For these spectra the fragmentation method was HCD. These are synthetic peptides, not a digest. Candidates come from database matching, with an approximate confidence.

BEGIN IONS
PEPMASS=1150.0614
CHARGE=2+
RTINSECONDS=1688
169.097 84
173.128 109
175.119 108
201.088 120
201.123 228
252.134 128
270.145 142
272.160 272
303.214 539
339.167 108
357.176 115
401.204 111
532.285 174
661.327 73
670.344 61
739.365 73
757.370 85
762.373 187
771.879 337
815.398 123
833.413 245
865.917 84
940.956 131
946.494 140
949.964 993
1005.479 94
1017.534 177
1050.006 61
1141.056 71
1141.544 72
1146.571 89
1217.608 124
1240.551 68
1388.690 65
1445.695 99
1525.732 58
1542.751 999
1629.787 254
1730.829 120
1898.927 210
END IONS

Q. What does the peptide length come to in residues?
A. 24 residues in total.

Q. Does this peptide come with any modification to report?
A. Nope.

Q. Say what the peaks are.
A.
m/z 1542.751: y_16
m/z 949.964: y_20^2
m/z 303.214: y_2
m/z 771.879: y_16^2
m/z 272.160: b_3
m/z 1629.787: y_17
m/z 833.413: y_8
m/z 201.123: b_2
m/z 1898.927: y_20
m/z 762.373: y_7
m/z 1017.534: y_10
m/z 532.285: y_5
m/z 270.145: int PAT
m/z 946.494: y_9
m/z 940.956: y_20-18^2
m/z 252.134: int PAT-18
m/z 1217.608: y_12
m/z 815.398: y_17^2
m/z 1730.829: y_18
m/z 201.088: int AE
m/z 357.176: int PATS
m/z 401.204: b_4
m/z 173.128: a_2
m/z 175.119: y_1
m/z 1445.695: y_15
m/z 1005.479: y_21-18^2
m/z 1146.571: y_11
m/z 757.370: b_8
m/z 865.917: y_18^2
m/z 169.097: int PA
m/z 661.327: y_6
m/z 739.365: b_8-18
m/z 1141.544: precursor-17^2
m/z 1141.056: precursor-18^2
m/z 1388.690: y_14
m/z 1050.006: y_22^2
m/z 670.344: b_7
m/z 1525.732: y_16-17

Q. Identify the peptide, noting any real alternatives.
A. SLAEPATSPGGNAEALATEGGDKR (almost certain, 99%)

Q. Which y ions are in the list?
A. y1, y2, y5, y6, y7, y8, y9, y10, y11, y12, y14, y15, y16, y17, y18, y20 and y22.